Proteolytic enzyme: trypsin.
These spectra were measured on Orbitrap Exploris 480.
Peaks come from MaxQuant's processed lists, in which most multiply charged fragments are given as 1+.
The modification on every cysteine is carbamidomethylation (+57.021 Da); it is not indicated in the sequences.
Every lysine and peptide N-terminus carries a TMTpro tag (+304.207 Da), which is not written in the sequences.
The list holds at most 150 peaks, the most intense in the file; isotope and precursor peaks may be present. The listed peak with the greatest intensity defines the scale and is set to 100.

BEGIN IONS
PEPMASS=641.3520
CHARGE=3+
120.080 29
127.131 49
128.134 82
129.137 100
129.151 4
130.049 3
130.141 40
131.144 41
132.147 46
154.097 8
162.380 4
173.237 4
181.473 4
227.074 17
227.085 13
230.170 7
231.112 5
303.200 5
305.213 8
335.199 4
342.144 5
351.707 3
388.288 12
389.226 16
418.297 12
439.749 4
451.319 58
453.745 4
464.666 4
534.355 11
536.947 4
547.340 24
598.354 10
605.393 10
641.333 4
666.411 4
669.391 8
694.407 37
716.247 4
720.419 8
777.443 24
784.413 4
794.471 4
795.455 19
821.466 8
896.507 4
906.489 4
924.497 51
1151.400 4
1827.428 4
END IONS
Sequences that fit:
#1 LEFTELTDAM(+15.99)K | firm, 99%
Modified residues: oxidation on M10
Chemical formula: C73[13C]14H142N14[15N]4O27S
Calculated mass: 1921.0364 Da
Matched intensity: 83%
Bonds covered: 9 of 10
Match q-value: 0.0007
Neutral mass: 1921.034 Da
Labelled peaks: 129.137 is tag reporter, 128.134 is tag reporter, 451.319 is y1+, 924.497 is b5+, 127.131 is tag reporter, 132.147 is tag reporter, 131.144 is tag reporter, 130.141 is tag reporter, 694.407 is b3+, 120.080 is Imm-F, 547.340 is b2+, 777.443 is b4-H2O+, 795.455 is b4+, 418.297 is b1+, 534.355 is y2-CH4SO+, 598.354 is y2+, 605.393 is y3-CH4SO+, 669.391 is y3+, 305.213 is intact tag, 720.419 is y4-CH4SO+, 821.466 is y5-CH4SO+, 303.200 is y3-CH4SO++, 896.507 is a5+, 335.199 is y3++, 666.411 is a3+, 906.489 is b5-H2O+, 784.413 is y4+